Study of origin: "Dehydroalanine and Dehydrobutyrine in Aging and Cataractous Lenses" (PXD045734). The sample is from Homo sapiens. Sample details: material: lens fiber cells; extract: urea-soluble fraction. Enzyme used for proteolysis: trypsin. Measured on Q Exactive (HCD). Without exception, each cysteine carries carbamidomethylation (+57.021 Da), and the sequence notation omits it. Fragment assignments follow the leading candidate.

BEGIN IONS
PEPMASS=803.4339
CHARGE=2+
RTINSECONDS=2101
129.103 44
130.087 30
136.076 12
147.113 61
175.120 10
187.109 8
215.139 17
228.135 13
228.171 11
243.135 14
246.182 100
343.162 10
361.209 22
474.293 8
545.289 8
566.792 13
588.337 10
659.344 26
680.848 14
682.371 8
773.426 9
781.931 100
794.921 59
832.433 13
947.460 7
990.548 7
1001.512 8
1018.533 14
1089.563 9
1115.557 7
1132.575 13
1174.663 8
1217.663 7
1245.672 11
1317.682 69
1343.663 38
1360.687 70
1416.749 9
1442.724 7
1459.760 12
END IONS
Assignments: {"147.113": "y1", "246.182": "y2", "361.209": "y3", "474.293": "y4", "588.337": "y5", "682.371": "y11^2+", "243.135": "b2", "832.433": "b6", "1018.533": "b8", "1132.575": "b9", "566.792": "b9^2+", "1245.672": "b10", "1360.687": "b11", "680.848": "b11^2+", "1459.760": "b12", "129.103": "y1-H2O", "130.087": "y1-NH3", "228.171": "y2-H2O", "1001.512": "b8-NH3", "1115.557": "b9-NH3", "1343.663": "b11-NH3", "1442.724": "b12-NH3", "215.139": "a2", "1217.663": "a10", "794.921": "p-NH3^2+", "187.109": "internal-SV", "228.135": "internal-NL", "343.162": "internal-NLD"}
Hits:
1) LEK[Carbamyl]DRFSVNLDVK [fairly confident, 90%]
Calculated mass: 1604.8522 Da
Precursor mass error: +0.6 ppm
Cleavages seen: 7 of 12
From protein: Alpha-crystallin B chain (CRYAB, P02511)
Organism: Homo sapiens
Observed mass: 1604.853 Da
Residues the ladder does not order: L1-E2, K3-F6, S7-V8